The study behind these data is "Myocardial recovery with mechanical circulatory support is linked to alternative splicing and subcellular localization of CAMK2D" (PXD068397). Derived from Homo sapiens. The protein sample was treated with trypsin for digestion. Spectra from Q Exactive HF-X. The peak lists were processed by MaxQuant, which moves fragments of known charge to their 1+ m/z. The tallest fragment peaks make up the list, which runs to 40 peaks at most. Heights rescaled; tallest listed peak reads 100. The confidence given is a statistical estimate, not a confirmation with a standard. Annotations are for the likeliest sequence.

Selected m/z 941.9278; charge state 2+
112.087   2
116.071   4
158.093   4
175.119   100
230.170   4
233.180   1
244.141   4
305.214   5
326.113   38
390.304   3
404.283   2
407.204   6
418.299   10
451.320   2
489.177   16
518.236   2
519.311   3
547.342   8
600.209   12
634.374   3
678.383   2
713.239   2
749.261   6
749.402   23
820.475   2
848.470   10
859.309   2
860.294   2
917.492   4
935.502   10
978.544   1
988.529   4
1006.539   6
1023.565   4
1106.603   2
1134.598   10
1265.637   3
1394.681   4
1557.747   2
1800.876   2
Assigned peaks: 112.09: R-NH3 immonium; 158.09: y1-NH3; 175.12: y1; 305.21: cleaved tag; 326.11: y2; 390.30: a1; 418.30: b1; 489.18: y3; 547.34: b2; 600.21: y4-H2O; 634.37: b3; 749.26: y5; 749.40: b4; 820.48: a5; 848.47: b5; 859.31: y6-H2O; 860.29: y6-NH3; 917.49: b6-H2O; 935.50: b6; 978.54: a7; 988.53: b7-H2O; 1006.54: b7; 1106.60: a8; 1134.60: b8; 1265.64: b9; 1394.68: b10; 1557.75: b11
Call: [+304.2071]-LESDVSAQMEYC[+47.9847]R (good, 90%)
Mods: a TMTpro tag on the N-terminus and trioxidation on C12
Elemental formula: C70[13C]7H124N18[15N]2O30S2
Calculated mass: 1881.8409 Da
Mass error: +0.1 ppm
Bonds covered: 12 of 12
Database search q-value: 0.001
Residues the ladder does not order: none